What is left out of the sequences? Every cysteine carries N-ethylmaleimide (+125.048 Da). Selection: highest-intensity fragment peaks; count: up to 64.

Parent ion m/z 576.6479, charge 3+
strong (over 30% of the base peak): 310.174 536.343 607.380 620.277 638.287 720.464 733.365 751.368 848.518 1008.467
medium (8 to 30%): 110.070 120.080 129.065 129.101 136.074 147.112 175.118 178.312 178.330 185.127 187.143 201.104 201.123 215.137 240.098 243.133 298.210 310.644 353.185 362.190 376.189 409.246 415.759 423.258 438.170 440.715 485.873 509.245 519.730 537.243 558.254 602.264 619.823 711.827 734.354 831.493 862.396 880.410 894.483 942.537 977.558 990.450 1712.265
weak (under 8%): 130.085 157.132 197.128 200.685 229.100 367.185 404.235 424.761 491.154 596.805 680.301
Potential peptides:
  ENHGVTLEQIALLYK, 0.99
Chemical formula: C78H126N20O24; Mass error: -2.0 ppm; Matched intensity: 74%; Precursor neutral mass: 1726.922 Da; Order not fixed by the main ion series: E1-G4
Assignments:
y5: 607.380
y6: 720.464
y7: 848.518
b7: 751.368
b9: 1008.467
b6-H2O: 620.277
b6: 638.287
y2: 310.174
y4: 536.343
b7-H2O: 733.365
y7-NH3: 831.493
y8: 977.558
b8: 880.410
y3: 423.258
int(IAL): 298.210
imm(Y): 136.074
b5: 537.243
y1: 147.112
int(TL-CO): 187.143
imm(H): 110.070
b8^2+: 440.715
b8-H2O: 862.396
b4: 438.170
y1-H2O: 129.101
int(TL): 215.137
b6-H2O^2+: 310.644
b9-H2O: 990.450
int(LE): 243.133
int(VT): 201.123
a5: 509.245
int(IA): 185.127
b7-NH3: 734.354
b7^2+: 376.189
y1-NH3: 130.085
b11^2+: 596.805
y7^2+: 424.761
int(IA-CO): 157.132
b7-H2O^2+: 367.185
int(TL-H2O): 197.128

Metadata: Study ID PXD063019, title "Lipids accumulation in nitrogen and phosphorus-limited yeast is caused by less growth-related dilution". Species listed for the study: Yarrowia lipolytica and Rhodotorula toruloides. Sample conditions: strain: IFO0880; material: cells; method: label-free data-dependent acquisition, Orbitrap Fusion Lumos. The protease used was trypsin. Ion dissociation was performed by HCD.